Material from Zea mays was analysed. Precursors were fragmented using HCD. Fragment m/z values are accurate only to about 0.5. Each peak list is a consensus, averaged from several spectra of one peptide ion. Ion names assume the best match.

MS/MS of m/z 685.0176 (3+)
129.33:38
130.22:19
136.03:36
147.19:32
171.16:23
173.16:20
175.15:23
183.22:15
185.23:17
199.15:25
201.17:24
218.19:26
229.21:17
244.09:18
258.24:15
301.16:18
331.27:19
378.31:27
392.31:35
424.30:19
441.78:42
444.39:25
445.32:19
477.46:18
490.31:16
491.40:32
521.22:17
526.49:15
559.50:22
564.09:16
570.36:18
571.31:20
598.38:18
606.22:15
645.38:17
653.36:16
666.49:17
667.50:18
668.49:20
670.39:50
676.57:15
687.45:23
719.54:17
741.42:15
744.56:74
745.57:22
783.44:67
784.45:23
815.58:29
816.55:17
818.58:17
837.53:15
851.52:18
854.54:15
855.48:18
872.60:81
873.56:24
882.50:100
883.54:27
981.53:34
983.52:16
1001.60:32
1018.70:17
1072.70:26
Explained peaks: y1 +K (147.19), y2 +A (218.19), y3 +I (331.27), y4 +L (444.39), y5 +D (559.50), y6 +Q (687.45), y7 +G (744.56), y8 +A (815.58), y9 +G (872.60), y10 +E (1001.60), y11 +A (1072.70), b4 (424.30), b5 +M[+15.9949] (571.31), b6 +V (670.39), b7 +I (783.44), b7++ (392.31), b8 +V (882.50), b8++ (441.78), b9 +V (981.53), b9++ (491.40), y2-NH3 (201.17), b6-NH3 (653.36), y9-H2O or a8 (854.54), y7 iso1 (745.57), b7 iso1 (784.45), y8 iso1 (816.55), y9 iso1 (873.56), b8 iso1 (883.54)
Peptide matches: {"DNGHM[+15.9949]VIVVAEGAGQDLIAK": "99%"}
PTMs: oxidation on M5 | Formula: C87H145N25O30S | Calculated mass: 2052.0310 Da | Share of listed intensity explained: 58% | Bond coverage: 16 of 19 | Residues the ladder does not order: D1-H4